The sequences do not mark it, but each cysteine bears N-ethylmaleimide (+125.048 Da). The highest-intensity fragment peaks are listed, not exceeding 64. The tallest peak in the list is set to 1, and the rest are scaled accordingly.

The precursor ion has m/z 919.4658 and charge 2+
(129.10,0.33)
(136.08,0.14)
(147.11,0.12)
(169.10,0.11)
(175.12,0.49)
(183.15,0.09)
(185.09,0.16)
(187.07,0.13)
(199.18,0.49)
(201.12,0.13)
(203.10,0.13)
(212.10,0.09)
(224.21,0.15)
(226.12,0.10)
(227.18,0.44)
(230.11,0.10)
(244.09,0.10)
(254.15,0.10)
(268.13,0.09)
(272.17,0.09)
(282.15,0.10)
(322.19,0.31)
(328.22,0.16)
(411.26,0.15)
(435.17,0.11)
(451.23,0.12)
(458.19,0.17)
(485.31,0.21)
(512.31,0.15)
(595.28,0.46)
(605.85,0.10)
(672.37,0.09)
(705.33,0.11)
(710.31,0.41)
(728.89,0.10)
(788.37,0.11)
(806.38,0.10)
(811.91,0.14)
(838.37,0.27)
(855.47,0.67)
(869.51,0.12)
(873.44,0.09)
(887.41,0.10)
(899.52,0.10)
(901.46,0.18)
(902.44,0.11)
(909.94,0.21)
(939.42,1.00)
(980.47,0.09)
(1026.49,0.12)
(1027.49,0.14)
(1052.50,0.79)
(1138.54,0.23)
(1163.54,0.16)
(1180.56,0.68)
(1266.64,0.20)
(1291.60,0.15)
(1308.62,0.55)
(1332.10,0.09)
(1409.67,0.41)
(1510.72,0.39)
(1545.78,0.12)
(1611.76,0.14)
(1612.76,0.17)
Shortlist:
1. LLTTTQQLTQDGSEFR (confidence 99%)
PTMs: none | Chemical formula: C78H128N22O29 | Theoretical neutral mass: 1836.9218 Da | Precursor error: -2.6 ppm | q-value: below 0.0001 | Observed mass: 1836.917 Da | Order not fixed by the main ion series: G12-S13
Peak assignments:
m/z 939.42: y8
m/z 1052.50: y9
m/z 1180.56: y10
m/z 1308.62: y11
m/z 175.12: y1
m/z 199.18: a2
m/z 595.28: y5
m/z 227.18: b2
m/z 710.31: y6
m/z 1409.67: y12
m/z 1510.72: y13
m/z 322.19: y2
m/z 838.37: y7
m/z 1612.76: y14 M+1
m/z 1163.54: y10-NH3
m/z 185.09: internal TT-H2O
m/z 328.22: b3
m/z 1291.60: y11-NH3
m/z 512.31: b5-H2O
m/z 411.26: b4-H2O
m/z 1611.76: y14
m/z 203.10: internal TT
m/z 451.23: y3
m/z 705.33: y12++
m/z 230.11: internal TQ
m/z 899.52: b8
m/z 244.09: internal QD
m/z 806.38: y14++
m/z 212.10: internal TQ-H2O

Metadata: The sample is from Drosophila melanogaster. Sample conditions: strain: S2R+; material: cells; genotype: control knockdown (lacZ dsRNA). The digestion used trypsin. Fragmentation: HCD; instrument: Q Exactive Plus.